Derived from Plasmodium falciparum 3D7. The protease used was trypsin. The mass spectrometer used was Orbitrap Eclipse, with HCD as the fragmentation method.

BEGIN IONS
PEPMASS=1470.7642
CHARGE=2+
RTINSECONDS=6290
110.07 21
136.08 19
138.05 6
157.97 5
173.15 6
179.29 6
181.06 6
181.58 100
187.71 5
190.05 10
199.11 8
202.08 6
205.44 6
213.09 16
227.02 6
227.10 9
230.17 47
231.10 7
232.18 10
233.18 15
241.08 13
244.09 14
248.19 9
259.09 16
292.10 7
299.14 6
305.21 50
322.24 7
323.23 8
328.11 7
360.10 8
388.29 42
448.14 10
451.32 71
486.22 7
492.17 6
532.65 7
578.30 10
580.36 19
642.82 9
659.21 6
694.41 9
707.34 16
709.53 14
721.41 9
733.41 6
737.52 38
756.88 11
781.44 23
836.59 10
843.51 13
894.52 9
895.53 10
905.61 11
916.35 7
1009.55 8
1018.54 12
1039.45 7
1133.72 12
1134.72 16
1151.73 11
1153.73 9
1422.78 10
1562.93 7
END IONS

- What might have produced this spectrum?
  #1 (tmtpro)-K(tmtpro)VS(ph)IDLVDEEDDISNEK(tmtpro) 0.99

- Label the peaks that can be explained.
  [(305.21, "whole tag"), (360.10, "internal-EDD"), (451.32, "y1"), (580.36, "y2"), (694.41, "y3"), (709.53, "a1"), (737.52, "b1"), (781.44, "y4"), (836.59, "b2"), (894.52, "y5"), (895.53, "y5 M+1"), (905.61, "b3-98"), (1009.55, "y6"), (1133.72, "b5-98"), (1134.72, "b5-98 M+1")]

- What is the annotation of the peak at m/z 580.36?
  The signal at m/z 580.36 is annotated y2: the last 2 residues (EK), charge 1+.

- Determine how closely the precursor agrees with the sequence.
  With a calculated m/z of 1470.7672, the error comes to -2.0 ppm.

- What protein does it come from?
  Uncharacterized protein (PF3D7_0817600, Q8IB11), residues 178 to 194.